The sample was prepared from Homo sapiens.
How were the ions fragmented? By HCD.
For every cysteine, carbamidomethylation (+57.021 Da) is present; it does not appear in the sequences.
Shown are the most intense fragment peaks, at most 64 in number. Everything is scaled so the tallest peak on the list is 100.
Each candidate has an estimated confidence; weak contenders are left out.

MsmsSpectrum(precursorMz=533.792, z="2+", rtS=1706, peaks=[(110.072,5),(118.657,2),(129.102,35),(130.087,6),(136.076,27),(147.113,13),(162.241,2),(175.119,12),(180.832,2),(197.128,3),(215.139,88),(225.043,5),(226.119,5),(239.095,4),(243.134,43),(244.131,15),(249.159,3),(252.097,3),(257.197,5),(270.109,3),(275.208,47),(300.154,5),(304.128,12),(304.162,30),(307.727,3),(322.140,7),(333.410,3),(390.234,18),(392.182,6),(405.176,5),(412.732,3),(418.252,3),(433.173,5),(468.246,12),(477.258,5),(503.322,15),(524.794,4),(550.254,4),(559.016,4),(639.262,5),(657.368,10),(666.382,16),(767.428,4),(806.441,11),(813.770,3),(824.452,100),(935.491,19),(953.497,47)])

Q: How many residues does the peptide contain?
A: Residue count: 9.

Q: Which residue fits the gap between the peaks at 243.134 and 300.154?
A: Gap: 57.020 | Match: glycine (G) | Residue mass: 57.021

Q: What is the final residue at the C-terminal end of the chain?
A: Lysine, symbol K.

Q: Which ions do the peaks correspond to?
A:
y1: 147.113
y2: 275.208
y3: 390.234
y4: 503.322
y5: 666.382
y6: 767.428
y7: 824.452
y7++: 412.732
y8: 953.497
y8++: 477.258
b2: 243.134
b3: 300.154
y1-H2O: 129.102
y1-NH3: 130.087
y2-H2O: 257.197
y7-H2O: 806.441
y8-H2O: 935.491
y8-H2O++: 468.246
a2: 215.139
precursor-H2O++: 524.794
int DK: 244.131
int GTY-H2O: 304.128
int GTY: 322.140
int YID: 392.182
imm(Y): 136.076

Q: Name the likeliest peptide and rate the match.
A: IEGTYIDKK - very strong, 99%

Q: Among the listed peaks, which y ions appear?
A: y1, y2, y3, y4, y5, y6, y7 and y8.

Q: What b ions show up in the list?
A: b2 and b3.

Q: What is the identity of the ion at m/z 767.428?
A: m/z 767.428 = y6; the last 6 residues (TYIDKK), charge 1+.